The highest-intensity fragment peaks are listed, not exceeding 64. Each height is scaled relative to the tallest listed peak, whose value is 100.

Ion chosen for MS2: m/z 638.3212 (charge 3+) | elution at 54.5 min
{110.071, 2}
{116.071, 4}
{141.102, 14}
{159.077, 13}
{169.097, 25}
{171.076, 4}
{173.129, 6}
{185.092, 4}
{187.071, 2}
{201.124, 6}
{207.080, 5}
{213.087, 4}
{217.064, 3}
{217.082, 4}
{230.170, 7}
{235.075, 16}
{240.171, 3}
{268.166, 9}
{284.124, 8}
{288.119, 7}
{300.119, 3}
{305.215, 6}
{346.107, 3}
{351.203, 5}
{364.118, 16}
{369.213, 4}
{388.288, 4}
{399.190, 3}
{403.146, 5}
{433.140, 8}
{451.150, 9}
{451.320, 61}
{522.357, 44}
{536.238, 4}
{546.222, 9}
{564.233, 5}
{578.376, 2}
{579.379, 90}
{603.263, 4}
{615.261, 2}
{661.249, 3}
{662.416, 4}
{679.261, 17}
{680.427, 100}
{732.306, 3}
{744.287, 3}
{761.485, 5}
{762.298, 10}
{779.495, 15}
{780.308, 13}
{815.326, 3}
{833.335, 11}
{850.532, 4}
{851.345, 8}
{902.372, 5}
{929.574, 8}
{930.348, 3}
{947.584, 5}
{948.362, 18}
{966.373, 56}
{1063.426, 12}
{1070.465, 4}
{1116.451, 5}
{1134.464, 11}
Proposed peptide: M(ox)SESLDTADPAVTGAK(tmtpro) (0.99)
Mods: oxidation on M1 and a TMTpro tag on K16
Monoisotopic mass: 1911.9420 Da
Precursor mass error: -0.1 ppm
Bond coverage: 14 of 15
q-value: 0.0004
Protein match: Ras-related protein Rab-3A (Rab3a, P63012)
Protein positions: 187-202
Order taken from the database: M1-S2
Labelled peaks: 141.102 is PA-CO internal | 159.077 is TG internal | 169.097 is PA internal | 171.076 is b2-CH4SO | 173.129 is SL-CO internal | 185.092 is DP-CO internal | 187.071 is AD internal | 201.124 is SL internal | 207.080 is a2 | 213.087 is DP internal | 217.064 is b2-H2O | 217.082 is SE internal | 235.075 is b2 | 268.166 is PAV internal | 284.124 is ADP internal | 288.119 is DTA internal | 300.119 is b3-CH4SO | 305.215 is intact tag | 346.107 is b3-H2O | 364.118 is b3 | 369.213 is PAVT internal | 403.146 is DTAD internal | 433.140 is b4-H2O | 451.150 is b4 | 451.320 is y1 | 522.357 is y2 | 536.238 is a5 | 546.222 is b5-H2O | 564.233 is b5 | 579.379 is y3 | 615.261 is b6-CH4SO | 661.249 is b6-H2O | 662.416 is y4-H2O | 679.261 is b6 | 680.427 is y4 | 761.485 is y5-H2O | 762.298 is b7-H2O | 779.495 is y5 | 780.308 is b7 | 833.335 is b8-H2O | 850.532 is y6 | 851.345 is b8 | 902.372 is b9-CH4SO | 929.574 is y7-H2O | 947.584 is y7 | 948.362 is b9-H2O | 966.373 is b9 | 1063.426 is b10 | 1070.465 is b11-CH4SO | 1116.451 is b11-H2O | 1134.464 is b11

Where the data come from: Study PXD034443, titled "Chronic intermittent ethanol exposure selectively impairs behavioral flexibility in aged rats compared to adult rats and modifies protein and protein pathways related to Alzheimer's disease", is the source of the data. This one is from Rattus norvegicus. Conditions of this sample: material: hippocampus; time: young adult (8 weeks old at start); tmt mix: ethanol gavage and water gavage rats; fraction: 3. Cleavage enzyme: trypsin. The measurements were made on Q Exactive HF.